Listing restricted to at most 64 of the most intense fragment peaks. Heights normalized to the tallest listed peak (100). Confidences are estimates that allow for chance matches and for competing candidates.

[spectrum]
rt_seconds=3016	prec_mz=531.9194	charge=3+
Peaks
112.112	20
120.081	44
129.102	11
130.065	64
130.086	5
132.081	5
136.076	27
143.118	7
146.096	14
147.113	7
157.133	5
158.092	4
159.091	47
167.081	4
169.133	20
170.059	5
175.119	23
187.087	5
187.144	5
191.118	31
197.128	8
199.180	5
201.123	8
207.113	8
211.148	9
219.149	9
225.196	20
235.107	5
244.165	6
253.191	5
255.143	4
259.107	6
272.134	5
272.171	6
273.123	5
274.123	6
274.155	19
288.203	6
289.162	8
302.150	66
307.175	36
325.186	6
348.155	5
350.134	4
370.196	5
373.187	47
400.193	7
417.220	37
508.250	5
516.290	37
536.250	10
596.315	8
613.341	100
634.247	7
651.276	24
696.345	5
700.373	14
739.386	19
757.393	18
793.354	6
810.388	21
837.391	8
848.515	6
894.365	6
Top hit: (+26)-FQAYDWGSPVQNR, high, 90%
Modified residues: an acetaldehyde adduct on the N-terminus
Precursor error: -0.5 ppm
Matched intensity: 67%
Species: Homo sapiens
Observed mass: 1592.736 Da
Stretches of unproven order: F1-Q2
Peak assignments:
y1	175.119
y2	289.162
y3	417.220
y4	516.290
y5	613.341
y5(2+)	307.175
y6	700.373
y7	757.393
b2	302.150
b3	373.187
b4	536.250
b5	651.276
y1-NH3	158.092
y2-NH3	272.134
y3-NH3	400.193
y5-NH3	596.315
y7-H2O	739.386
y7-H2O(2+)	370.196
b5-NH3	634.247
a1	146.096
a2	274.155
PV-CO internal	169.133
PV internal	197.128
AY-CO internal	207.113
AY internal	235.107
PVQ internal	325.186
AYD internal	350.134
imm(F)	120.081
imm(Y)	136.076
imm(W)	159.091

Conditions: Taxon: Homo sapiens. Recorded for this sample: extract: 3-10 kDa ultrafiltration fraction. The digest was prepared with trypsin. Which instrument and fragmentation? Orbitrap Fusion Lumos and HCD.